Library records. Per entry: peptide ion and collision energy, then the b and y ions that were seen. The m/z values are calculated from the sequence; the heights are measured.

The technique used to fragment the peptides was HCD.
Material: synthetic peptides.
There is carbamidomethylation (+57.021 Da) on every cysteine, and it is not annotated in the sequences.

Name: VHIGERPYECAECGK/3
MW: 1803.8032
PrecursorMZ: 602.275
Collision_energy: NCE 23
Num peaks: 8
237.135 35 b2
350.219 12 b3
364.165 2 y3
699.792 2 y11(2+)
721.330 2 b12(2+)
728.303 44 y12(2+)
784.845 100 y13(2+)
853.375 2 y14(2+)

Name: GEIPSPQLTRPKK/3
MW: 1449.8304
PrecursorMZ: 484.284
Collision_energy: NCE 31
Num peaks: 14
147.113 5 y1
187.071 27 b2
300.155 5 b3
372.261 4 y3
435.780 3 y7(2+)
484.306 100 y8(2+)
527.822 23 y9(2+)
576.348 88 y10(2+)
629.409 8 y5
632.890 11 y11(2+)
742.493 12 y6
870.552 5 y7
967.605 12 y8
1054.637 3 y9

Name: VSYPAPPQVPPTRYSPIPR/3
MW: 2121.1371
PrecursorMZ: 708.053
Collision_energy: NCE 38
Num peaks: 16
175.119 17 y1
187.108 9 b2
272.172 9 y2
482.309 3 y4
543.806 6 y9(2+)
569.341 2 y5
592.333 65 y10(2+)
641.867 24 y11(2+)
705.896 24 y12(2+)
732.404 5 y6
754.423 69 y13(2+)
802.949 100 y14(2+)
838.468 29 y15(2+)
886.994 76 y16(2+)
1012.042 5 y18(2+)
1183.658 7 y10

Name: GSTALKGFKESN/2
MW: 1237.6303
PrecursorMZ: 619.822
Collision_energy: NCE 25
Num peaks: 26
133.061 16 y1
145.061 3 b2
220.093 33 y2
246.108 6 b3
317.146 39 b4
349.135 11 y3
405.211 3 y7(2+)
430.230 43 b5
461.753 7 y8(2+)
477.230 14 y4
497.272 18 y9(2+)
510.280 27 b10(2+)
547.796 27 y10(2+)
553.796 65 b11(2+)
558.325 7 b6
591.312 8 y11(2+)
615.346 10 b7
624.299 10 y5
681.320 100 y6
762.414 21 b8
809.415 64 y7
890.509 21 b9
922.499 29 y8
993.536 9 y9
1019.552 23 b10
1094.584 3 y10

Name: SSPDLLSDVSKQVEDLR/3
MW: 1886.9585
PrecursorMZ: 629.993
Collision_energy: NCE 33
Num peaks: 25
175.071 22 b2
175.119 7 y1
288.203 100 y2
387.151 2 b4
403.230 7 y3
444.251 6 y7(2+)
487.767 8 y8(2+)
500.235 2 b5
532.273 16 y4
537.301 14 y9(2+)
594.815 8 y10(2+)
629.320 6 b12(2+)
631.341 24 y5
638.331 52 y11(2+)
694.873 49 y12(2+)
751.415 48 y13(2+)
759.400 30 y6
808.928 54 y14(2+)
857.455 55 y15(2+)
887.495 9 y7
974.527 21 y8
1073.595 6 y9
1188.622 5 y10
1275.654 15 y11
1388.738 3 y12

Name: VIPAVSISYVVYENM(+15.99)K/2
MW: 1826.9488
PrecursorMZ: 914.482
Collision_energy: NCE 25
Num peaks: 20
213.160 5 b2
381.250 3 b4
408.191 5 y3
480.318 5 b5
537.234 4 y4
567.350 3 b6
680.434 2 b7
700.297 10 y5
767.466 1 b8
799.365 11 y6
808.405 100 y14(2+)
864.948 2 y15(2+)
898.434 9 y7
1029.598 2 b10
1061.497 8 y8
1148.529 18 y9
1261.613 5 y10
1348.645 13 y11
1447.714 4 y12
1615.804 4 y14